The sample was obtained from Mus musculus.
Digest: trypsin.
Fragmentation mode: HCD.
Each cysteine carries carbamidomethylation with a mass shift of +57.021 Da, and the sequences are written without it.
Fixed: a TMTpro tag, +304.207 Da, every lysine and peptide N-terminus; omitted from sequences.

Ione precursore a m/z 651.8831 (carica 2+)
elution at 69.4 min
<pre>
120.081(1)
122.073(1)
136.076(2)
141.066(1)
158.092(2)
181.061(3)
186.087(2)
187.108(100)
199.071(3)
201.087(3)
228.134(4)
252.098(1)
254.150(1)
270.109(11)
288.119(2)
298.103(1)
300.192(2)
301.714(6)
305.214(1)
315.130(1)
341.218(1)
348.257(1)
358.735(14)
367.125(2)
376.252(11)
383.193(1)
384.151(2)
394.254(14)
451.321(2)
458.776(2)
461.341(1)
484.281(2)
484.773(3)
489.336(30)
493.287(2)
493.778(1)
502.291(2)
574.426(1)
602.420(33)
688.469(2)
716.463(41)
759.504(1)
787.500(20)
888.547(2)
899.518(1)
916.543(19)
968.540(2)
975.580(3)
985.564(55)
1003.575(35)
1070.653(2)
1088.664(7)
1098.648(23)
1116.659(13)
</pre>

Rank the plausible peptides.
* ALLNAESLPA (near certain, 99%)

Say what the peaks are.
158.092 = internal NA-28, 186.087 = internal NA, 187.108 = y2, 201.087 = internal AE, 228.134 = internal LN, 270.109 = internal AES-18, 288.119 = internal AES, 300.192 = y3, 305.214 = cleaved tag, 315.130 = internal NAE, 341.218 = internal LLN, 348.257 = a1, 376.252 = b1, 461.341 = a2, 489.336 = b2, 574.426 = a3, 602.420 = b3, 688.469 = a4, 716.463 = b4, 759.504 = a5, 787.500 = b5, 888.547 = a6, 899.518 = b6-17, 916.543 = b6, 975.580 = a7, 985.564 = b7-18, 1003.575 = b7, 1088.664 = a8, 1098.648 = b8-18, 1116.659 = b8

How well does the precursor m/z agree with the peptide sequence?
Calculated m/z: 651.8831; error: +0.1 ppm.

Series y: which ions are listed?
y2 and y3.

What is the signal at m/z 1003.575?
Ion b7 is the peak at m/z 1003.575: the first 7 residues (ALLNAES), charge 1+.

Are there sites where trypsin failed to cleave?
Zero.